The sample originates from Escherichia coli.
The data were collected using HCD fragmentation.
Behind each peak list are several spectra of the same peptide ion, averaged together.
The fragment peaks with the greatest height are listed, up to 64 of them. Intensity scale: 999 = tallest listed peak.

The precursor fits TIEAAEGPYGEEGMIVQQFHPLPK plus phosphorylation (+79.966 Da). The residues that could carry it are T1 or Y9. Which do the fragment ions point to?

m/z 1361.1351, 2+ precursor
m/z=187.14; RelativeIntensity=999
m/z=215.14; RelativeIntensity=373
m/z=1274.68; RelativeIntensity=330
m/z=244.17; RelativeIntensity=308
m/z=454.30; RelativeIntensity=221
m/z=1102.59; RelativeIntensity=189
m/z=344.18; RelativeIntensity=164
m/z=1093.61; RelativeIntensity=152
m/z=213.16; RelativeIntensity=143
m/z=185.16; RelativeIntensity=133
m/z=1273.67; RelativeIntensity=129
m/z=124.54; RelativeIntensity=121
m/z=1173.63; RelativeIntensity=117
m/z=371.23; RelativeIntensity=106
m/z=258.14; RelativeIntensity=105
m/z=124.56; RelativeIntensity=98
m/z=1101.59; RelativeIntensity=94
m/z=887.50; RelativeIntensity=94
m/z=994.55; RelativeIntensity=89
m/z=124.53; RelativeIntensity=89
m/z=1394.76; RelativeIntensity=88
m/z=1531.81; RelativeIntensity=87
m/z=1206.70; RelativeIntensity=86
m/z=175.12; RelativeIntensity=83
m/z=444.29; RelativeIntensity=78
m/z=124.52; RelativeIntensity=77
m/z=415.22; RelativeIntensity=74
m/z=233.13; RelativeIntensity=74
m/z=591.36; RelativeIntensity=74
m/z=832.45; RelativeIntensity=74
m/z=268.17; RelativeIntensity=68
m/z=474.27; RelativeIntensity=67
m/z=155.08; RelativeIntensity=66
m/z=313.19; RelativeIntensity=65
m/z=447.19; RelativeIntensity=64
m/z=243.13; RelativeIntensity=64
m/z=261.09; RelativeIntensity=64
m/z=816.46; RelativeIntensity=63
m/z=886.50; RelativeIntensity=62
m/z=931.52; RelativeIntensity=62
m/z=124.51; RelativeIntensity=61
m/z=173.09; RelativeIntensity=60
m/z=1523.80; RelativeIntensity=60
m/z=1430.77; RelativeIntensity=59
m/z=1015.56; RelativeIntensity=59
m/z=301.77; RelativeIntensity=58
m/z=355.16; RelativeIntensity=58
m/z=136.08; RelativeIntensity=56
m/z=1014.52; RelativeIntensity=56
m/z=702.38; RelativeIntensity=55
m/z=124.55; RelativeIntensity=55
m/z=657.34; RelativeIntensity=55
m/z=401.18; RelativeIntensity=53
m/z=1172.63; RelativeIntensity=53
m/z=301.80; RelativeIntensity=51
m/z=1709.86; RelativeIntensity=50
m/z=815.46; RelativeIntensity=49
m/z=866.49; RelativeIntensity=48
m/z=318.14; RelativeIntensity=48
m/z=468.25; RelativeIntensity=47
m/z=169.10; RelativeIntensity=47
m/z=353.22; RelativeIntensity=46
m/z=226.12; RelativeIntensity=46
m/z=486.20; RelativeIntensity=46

site: Y9 | peptide: TIEAAEGPY(ph)GEEGMIVQQFHPLPK. A fit to b2 at 215.14, b3 at 344.18 and b4 at 415.22 is obtained with Y9 and not with T1.

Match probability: 99%
Identified fragments: 187.14 (a2), 215.14 (b2), 244.17 (y2), 454.30 (y4), 344.18 (b3), 1093.61 (y9), 213.16 (internal-IV), 185.16 (internal-IV-CO), 994.55 (y8), 1394.76 (y12), 1206.70 (y10), 415.22 (b4), 591.36 (y5), 155.08 (internal-GP), 243.13 (internal-IE), 1523.80 (y13), 355.16 (internal-AEGP), 136.08 (immonium Y), 1709.86 (y15), 866.49 (y7), 468.25 (b5-H2O)